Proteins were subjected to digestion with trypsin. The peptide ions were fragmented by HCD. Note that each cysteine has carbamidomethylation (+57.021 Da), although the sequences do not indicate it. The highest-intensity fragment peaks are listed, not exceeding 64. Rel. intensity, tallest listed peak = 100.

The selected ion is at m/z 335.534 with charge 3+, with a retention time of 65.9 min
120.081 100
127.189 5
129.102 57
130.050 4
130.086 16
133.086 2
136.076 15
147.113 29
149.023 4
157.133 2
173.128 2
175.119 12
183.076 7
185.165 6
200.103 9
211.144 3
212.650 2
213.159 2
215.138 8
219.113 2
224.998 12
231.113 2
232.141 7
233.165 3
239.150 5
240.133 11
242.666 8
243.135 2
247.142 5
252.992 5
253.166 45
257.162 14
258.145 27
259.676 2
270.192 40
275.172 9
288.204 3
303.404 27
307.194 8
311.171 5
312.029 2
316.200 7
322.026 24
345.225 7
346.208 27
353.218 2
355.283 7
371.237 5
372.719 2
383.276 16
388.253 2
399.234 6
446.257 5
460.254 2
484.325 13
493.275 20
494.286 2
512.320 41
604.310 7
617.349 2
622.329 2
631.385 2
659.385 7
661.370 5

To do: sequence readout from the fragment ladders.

With a charge of 3+, the precursor at m/z 335.534 amounts to 1003.580 Da as a neutral molecule.

Here is the y series, read from the C-terminus and starting from water plus a proton (19.018):
y1 147.113: +128.095 = K
y2 275.172: +128.059 = Q
y3 346.208: +71.036 = A
y4 493.275: +147.067 = F
From the last y ion to the whole peptide (MH+): 511.31 = a gap (residues unknown)

b series, read from the N-terminus, beginning at a proton (1.007):
b2 270.192: +269.185 = a mass that would fit L/I + R
b3 383.276: +113.084 = L/I
b4 512.320: +129.044 = E
b5 659.385: +147.065 = F
The whole peptide (MH+ - H2O) lies 327.19 above the last b ion, matching a gap (residues unknown)

Combined: {269.185}LEFAQK. These steps give only the mass of each gap. Leu and Ile weigh the same, so both are written L.

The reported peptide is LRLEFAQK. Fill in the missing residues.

LR accounts for the 269.185 gap (calc. 269.185).
The whole peptide comes to 1003.581 Da, against 1003.580 measured.

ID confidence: 0.99
Peak labels: imm. F (120.081); y1-H2O (129.102); y1-NH3 (130.086); y1 (147.113); internal AQ (200.103); internal LE-CO (215.138); internal FA (219.113); internal LE (243.135); y4^2 (247.142); b2-NH3 (253.166); y2-H2O (257.162); y2-NH3 (258.145); b2 (270.192); y2 (275.172); y3 (346.208); a3 (355.283); b3 (383.276); internal RLE (399.234); y7^2 (446.257); a4 (484.325); y4 (493.275); b4 (512.320); y5-H2O (604.310); b5 (659.385)